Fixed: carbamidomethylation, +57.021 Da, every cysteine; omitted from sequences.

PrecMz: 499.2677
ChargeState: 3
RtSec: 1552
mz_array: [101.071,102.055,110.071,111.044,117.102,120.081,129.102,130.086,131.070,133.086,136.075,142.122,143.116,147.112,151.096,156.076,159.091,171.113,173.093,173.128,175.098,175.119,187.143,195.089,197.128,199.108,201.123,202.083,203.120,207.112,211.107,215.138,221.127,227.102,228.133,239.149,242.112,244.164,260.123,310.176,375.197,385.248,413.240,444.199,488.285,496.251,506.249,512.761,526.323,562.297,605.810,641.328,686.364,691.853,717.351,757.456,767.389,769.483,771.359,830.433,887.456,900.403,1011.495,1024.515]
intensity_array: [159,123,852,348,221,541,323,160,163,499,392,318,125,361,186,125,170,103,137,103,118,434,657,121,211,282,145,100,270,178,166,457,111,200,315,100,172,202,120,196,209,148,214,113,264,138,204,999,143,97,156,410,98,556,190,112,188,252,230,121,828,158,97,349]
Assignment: ITASVHGLNDIAER
Reliability: high
Modified residues: none
Formula: C63H106N20O22
Bonds covered: 11 of 13
Measured neutral mass: 1494.781 Da
Cleavage: one end was not made by the enzyme
Peak identities:
102.055	imm E
110.071	imm H
143.116	internal GL-CO
171.113	internal GL
173.093	internal TA
175.119	y1
187.143	a2
195.089	internal HG
197.128	b2-H2O
215.138	b2
228.133	internal LN
242.112	internal TAS-H2O
260.123	internal TAS
375.197	y3
488.285	y4
512.761	y9^2
562.297	y10^2
605.810	y11^2
641.328	y12^2
691.853	y13^2
717.351	y6
830.433	y7
887.456	y8
1024.515	y9

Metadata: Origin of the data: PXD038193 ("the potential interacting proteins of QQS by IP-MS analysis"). Sample: Arabidopsis thaliana. For digestion, trypsin was used. Spectra from LTQ, fragmentation method HCD.